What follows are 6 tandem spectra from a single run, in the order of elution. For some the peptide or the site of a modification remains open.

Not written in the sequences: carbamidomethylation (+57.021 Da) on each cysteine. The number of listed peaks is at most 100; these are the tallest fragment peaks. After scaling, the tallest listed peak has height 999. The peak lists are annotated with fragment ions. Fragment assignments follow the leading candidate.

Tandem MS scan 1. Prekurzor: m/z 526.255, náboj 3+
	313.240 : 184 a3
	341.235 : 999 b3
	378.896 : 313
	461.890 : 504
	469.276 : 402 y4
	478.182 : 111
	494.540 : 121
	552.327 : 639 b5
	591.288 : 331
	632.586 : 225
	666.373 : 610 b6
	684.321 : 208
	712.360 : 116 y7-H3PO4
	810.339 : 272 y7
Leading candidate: RALPNNTSSS(ph)PQPK
Confidence in the match: 0.45
Not ruled out: RALPNNTS(ph)SSPQPK, 0.30; RALPNNTSS(ph)SPQPK, 0.10
Positional isomers that this scan does not fully resolve.
Source protein: Cellular tumor antigen p53 (TP53, P04637)
Protein positions: 306-319
Measured neutral mass: 1575.743 Da

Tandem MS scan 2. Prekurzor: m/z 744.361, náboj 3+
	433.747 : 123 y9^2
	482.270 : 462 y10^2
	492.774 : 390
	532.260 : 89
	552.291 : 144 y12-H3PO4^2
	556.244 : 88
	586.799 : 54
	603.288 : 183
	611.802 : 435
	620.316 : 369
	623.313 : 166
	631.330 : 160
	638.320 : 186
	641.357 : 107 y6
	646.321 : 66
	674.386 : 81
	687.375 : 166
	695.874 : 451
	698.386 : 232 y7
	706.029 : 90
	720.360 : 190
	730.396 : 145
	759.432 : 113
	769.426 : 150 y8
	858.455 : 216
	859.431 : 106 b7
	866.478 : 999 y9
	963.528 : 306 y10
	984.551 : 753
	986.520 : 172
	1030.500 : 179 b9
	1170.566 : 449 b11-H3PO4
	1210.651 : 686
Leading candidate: KNLFNNQGNAS(ph)PPAGPSNVPK
Confidence in the match: 0.90
Not ruled out: none in contention
Cleavages seen: 7 of 20
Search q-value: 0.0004
Source protein: FYN-binding protein 1 (FYB1, O15117)
Protein positions: 36-56
Measured neutral mass: 2230.061 Da

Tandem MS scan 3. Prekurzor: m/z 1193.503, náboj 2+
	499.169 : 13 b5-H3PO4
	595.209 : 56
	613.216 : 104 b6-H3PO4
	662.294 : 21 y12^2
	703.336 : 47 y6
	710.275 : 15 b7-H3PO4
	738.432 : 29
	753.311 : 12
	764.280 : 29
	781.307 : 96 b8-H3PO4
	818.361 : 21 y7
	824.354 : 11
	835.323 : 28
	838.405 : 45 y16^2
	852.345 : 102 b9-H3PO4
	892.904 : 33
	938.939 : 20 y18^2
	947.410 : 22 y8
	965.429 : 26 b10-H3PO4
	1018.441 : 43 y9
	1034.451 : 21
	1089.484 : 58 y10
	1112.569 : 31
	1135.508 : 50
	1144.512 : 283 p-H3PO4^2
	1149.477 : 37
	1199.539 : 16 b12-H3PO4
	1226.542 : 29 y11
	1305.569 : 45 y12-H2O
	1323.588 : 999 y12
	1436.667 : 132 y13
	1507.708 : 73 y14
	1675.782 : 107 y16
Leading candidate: (ac)-S(ph)QGDSNPAAIPHAAEDIQGDDR
Confidence in the match: 0.90
Not ruled out: (ac)-SQGDS(ph)NPAAIPHAAEDIQGDDR, 0.10
Positional isomers that this scan does not fully resolve.
Cleavages seen: 11 of 21
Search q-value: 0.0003
Source protein: Platelet-activating factor acetylhydrolase IB subunit alpha2 (PAFAH1B2, P68402)
Protein positions: 2-23
Measured neutral mass: 2384.991 Da

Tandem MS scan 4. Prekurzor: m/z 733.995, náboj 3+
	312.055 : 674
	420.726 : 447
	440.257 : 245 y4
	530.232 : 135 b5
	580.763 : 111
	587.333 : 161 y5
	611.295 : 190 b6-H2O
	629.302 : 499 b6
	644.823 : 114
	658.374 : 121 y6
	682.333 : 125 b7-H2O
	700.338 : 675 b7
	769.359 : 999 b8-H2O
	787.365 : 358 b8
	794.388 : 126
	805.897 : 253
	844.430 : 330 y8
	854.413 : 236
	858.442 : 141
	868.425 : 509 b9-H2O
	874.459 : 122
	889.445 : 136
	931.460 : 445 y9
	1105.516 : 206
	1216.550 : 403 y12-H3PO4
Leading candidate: HTFSGVASVESS(ph)SGEAFHVGK
Confidence in the match: 0.45
Not ruled out: HTFSGVAS(ph)VESSSGEAFHVGK, 0.25; HTFSGVASVES(ph)SSGEAFHVGK, 0.25
Positional isomers that this scan does not fully resolve.
Source protein: Alpha-2-HS-glycoprotein (AHSG, P12763)
Protein positions: 313-333
Measured neutral mass: 2198.963 Da

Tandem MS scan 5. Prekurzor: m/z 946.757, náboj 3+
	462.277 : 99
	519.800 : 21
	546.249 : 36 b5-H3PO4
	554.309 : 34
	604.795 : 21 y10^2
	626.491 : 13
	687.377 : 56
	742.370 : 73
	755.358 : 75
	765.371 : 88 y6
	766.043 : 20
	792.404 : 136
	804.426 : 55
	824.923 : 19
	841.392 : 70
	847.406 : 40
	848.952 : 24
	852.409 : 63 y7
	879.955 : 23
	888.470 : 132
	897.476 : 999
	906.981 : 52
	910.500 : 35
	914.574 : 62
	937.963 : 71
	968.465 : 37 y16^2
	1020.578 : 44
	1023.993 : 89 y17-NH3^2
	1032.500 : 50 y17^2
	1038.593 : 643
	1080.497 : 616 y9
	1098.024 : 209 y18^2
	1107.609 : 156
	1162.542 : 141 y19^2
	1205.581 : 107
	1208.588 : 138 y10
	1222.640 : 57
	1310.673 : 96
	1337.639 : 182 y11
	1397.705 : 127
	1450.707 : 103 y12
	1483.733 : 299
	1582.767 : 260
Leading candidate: S(ph)LSFEMQQDELIEKPMSPMQYAR
Confidence in the match: 0.55
Not ruled out: SLS(ph)FEMQQDELIEKPMSPMQYAR, 0.35
Positional isomers that this scan does not fully resolve.
Source protein: Influenza virus NS1A-binding protein (IVNS1ABP, Q9Y6Y0)
Protein positions: 336-358
Measured neutral mass: 2837.249 Da

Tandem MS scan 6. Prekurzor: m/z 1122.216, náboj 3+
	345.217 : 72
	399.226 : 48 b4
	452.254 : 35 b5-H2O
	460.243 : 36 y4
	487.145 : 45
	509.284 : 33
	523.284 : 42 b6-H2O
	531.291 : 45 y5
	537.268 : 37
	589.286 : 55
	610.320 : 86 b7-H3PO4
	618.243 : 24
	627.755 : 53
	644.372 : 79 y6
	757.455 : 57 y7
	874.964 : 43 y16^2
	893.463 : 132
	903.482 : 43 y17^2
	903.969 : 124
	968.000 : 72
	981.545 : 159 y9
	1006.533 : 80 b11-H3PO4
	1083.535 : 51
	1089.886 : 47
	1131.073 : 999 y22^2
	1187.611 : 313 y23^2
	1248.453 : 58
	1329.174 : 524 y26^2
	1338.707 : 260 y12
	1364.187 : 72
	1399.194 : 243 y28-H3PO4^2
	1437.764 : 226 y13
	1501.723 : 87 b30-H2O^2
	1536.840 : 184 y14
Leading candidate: SPLTAAS(ph)PGELPTEGAGPDVVEDISHLLADVAR
Confidence in the match: 0.75
Not ruled out: S(ph)PLTAASPGELPTEGAGPDVVEDISHLLADVAR, 0.15
Positional isomers that this scan does not fully resolve.
Source protein: Rho GTPase-activating protein 45 (ARHGAP45, Q92619)
Protein positions: 93-125
Measured neutral mass: 3363.626 Da

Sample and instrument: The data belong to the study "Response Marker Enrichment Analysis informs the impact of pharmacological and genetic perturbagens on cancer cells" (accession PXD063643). Sampled organism(s): Homo sapiens. Experimental condition: strain: P31/FUJ; material: acute myeloid leukaemia cell line cells; health: acute myeloid leukaemia; treatment: cytarabine; dose: 2 µM; time: 24 h; extract: phosphopeptide enrichment (TiO2). Proteins were subjected to digestion with trypsin. Spectrometer: Q Exactive.